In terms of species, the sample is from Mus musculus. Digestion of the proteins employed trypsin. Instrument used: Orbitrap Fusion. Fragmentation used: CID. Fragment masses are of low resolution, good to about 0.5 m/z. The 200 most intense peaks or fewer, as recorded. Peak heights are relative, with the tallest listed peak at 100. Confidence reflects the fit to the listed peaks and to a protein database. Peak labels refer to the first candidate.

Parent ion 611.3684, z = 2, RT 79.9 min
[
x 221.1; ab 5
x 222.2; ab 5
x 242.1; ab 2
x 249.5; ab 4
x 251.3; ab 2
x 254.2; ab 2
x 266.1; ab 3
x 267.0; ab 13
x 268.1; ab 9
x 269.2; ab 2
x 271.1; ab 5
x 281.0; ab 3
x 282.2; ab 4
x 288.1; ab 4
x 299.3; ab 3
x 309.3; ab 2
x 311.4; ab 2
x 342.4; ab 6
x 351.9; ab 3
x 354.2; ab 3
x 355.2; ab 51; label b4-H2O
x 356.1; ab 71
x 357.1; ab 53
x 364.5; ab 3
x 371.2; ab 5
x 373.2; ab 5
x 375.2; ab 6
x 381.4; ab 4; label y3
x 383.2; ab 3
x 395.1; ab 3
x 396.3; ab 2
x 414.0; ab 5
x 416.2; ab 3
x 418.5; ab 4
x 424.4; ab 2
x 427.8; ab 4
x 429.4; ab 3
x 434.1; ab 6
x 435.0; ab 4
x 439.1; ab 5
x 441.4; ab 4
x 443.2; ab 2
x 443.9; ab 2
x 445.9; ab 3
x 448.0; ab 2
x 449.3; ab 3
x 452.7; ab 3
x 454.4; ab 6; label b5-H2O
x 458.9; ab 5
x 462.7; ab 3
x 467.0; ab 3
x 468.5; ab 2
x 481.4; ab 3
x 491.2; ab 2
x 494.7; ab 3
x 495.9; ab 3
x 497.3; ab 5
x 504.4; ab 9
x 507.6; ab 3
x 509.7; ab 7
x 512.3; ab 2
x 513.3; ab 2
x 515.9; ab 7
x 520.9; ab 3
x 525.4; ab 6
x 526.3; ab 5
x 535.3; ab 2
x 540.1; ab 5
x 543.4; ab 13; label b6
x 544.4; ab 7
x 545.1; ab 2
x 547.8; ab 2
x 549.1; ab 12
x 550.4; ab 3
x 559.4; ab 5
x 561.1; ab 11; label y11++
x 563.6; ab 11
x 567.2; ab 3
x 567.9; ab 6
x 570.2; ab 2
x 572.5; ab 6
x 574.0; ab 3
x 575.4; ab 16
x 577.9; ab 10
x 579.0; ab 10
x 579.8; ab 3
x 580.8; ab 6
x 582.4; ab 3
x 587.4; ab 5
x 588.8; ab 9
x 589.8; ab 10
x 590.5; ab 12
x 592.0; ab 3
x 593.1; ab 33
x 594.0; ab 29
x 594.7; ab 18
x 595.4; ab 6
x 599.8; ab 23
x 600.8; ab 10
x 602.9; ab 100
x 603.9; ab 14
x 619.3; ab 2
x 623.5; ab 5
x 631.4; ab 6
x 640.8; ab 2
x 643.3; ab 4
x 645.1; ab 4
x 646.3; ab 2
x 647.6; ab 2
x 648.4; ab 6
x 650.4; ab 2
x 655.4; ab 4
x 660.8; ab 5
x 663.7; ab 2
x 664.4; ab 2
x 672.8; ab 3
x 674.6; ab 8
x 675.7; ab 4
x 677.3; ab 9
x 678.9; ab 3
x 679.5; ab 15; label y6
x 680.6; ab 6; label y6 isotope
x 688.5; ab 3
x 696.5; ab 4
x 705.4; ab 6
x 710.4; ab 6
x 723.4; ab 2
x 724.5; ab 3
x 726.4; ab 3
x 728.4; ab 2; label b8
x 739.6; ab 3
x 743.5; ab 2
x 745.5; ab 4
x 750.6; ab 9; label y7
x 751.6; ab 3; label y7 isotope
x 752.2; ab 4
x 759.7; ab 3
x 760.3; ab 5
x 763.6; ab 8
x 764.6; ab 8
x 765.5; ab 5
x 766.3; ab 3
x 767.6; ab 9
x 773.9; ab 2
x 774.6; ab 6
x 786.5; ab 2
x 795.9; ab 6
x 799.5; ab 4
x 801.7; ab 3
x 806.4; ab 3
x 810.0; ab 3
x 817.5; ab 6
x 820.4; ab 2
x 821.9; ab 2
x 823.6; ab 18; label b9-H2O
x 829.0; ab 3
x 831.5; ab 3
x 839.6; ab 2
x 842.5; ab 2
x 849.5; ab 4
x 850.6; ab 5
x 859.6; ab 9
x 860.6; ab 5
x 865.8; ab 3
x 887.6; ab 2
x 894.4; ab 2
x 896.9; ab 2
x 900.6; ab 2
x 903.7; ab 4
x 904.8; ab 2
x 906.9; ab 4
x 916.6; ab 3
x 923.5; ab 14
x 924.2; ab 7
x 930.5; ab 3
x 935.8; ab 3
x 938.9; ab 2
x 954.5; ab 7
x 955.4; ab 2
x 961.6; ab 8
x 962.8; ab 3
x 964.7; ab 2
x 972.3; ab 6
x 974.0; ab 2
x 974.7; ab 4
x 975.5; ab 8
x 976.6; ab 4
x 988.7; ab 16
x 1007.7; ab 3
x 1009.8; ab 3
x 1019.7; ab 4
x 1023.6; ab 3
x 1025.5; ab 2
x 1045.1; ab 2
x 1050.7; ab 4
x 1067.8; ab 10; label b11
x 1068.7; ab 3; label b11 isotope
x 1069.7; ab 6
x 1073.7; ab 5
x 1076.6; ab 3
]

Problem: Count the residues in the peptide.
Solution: Residues: 12.

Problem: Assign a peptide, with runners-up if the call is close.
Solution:
* TAAEVAGQLIIK[Label:13C(6)15N(2)] (0.99)

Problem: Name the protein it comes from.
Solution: Transferrin receptor protein 1 (Tfrc, Q62351), residues 592 to 603.

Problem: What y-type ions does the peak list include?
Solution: y3, y6, y7 and y11.

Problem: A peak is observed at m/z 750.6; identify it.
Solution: m/z 750.6 is labelled y7, which refers to the last 7 residues (AGQLIIK), charge 1+.